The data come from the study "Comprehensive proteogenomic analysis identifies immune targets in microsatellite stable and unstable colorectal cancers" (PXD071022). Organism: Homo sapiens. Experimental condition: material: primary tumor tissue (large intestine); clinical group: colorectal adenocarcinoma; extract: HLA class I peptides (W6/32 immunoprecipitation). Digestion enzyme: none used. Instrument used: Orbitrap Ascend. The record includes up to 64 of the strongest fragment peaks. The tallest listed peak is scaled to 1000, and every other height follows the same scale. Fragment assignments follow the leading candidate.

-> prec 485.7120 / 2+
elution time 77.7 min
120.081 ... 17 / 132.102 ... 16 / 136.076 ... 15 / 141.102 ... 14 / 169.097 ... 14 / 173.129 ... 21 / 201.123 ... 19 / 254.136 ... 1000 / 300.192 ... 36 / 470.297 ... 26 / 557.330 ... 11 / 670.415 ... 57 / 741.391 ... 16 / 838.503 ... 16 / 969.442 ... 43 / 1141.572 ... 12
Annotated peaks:
imm F	120.08
imm Y	136.08
Peptide matches:
- NEFDYPSV (60%)
- another sequence or form (40%)